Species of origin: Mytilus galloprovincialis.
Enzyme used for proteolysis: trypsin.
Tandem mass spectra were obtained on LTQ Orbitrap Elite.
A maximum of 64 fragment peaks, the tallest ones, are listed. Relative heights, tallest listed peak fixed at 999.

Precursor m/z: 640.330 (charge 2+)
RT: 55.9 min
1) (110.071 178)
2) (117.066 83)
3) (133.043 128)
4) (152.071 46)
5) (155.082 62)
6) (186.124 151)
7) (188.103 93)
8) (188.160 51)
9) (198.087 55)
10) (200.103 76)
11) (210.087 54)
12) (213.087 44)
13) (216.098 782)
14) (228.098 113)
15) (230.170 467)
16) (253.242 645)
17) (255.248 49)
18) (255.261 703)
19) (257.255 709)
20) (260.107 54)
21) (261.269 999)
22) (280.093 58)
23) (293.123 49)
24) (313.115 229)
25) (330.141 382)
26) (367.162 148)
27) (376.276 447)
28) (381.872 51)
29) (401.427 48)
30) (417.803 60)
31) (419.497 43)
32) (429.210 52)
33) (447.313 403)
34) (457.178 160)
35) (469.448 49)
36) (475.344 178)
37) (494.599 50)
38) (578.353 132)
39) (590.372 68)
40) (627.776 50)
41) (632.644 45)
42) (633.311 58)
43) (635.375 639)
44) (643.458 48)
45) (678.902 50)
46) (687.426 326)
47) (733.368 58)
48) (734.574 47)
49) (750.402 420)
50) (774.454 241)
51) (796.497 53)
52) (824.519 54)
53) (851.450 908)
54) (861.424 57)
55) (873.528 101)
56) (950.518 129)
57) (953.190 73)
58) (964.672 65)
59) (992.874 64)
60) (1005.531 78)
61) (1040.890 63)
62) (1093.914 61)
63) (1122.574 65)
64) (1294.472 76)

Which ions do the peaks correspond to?
  376.276 y1
  447.313 y2
  578.353 y3
  635.375 y4
  750.402 y5
  851.450 y6
  950.518 y7
  216.098 b2
  330.141 b3
  429.210 b4
  198.087 b2-H2O
  313.115 b3-NH3
  188.103 a2
  260.107 internal GMA
  230.170 whole tag

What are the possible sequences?
TNNVTDGMAK[+229.1629] 99%

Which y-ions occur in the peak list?
y1, y2, y3, y4, y5, y6 and y7.

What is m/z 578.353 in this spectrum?
Ion y3 is the peak at m/z 578.353: the last 3 residues (MAK), charge 1+.